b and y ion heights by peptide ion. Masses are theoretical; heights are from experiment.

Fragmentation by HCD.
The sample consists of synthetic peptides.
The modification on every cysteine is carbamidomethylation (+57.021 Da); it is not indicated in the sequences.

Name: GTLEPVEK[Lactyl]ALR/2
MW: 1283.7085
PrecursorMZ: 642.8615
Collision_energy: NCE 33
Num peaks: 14
159.076 3 b2
175.119 9 y1
272.160 7 b3
288.203 2 y2
359.240 4 y3
401.203 4 b4
442.764 20 y7++
559.356 5 y4
597.324 1 b6
688.399 13 y5
787.467 7 y6
884.520 100 y7
1013.563 14 y8
1126.647 3 y9

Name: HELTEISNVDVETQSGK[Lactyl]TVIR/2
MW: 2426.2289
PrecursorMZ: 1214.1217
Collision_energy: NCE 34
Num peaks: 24
175.119 31 y1
267.109 100 b2
380.193 35 b3
481.241 19 b4
488.319 7 y4
610.283 48 b5
723.367 28 b6
745.457 11 y6
810.399 7 b7
832.489 17 y7
924.442 14 b8
960.547 9 y8
1023.511 17 b9
1061.595 35 y9
1138.537 8 b10
1190.638 30 y10
1237.606 6 b11
1289.706 60 y11
1404.733 61 y12
1503.801 21 y13
1617.844 34 y14
1704.876 73 y15
1817.960 23 y16
1947.003 11 y17

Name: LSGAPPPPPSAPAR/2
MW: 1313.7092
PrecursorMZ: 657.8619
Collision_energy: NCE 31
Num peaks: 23
175.119 28 y1
201.123 11 b2
246.156 1 y2
258.145 14 b3
329.182 12 b4
343.209 1 y3
348.195 16 y7++
396.722 66 y8++
414.246 3 y4
426.235 5 b5
445.248 62 y9++
493.775 100 y10++
523.287 3 b6
529.293 4 y11++
598.331 9 y6
695.383 7 y7
717.393 1 b8
792.436 26 y8
814.446 1 b9
889.489 39 y9
986.542 55 y10
1057.579 1 y11
1201.632 1 y13

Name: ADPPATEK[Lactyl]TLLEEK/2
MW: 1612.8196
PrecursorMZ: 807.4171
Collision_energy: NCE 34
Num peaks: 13
147.113 33 y1
276.155 11 y2
284.124 5 b3
405.198 5 y3
518.282 6 y4
631.366 5 y5
665.859 22 y11++
714.385 100 y12++
732.414 6 y6
932.530 10 y7
1162.620 6 y9
1233.657 8 y10
1330.710 29 y11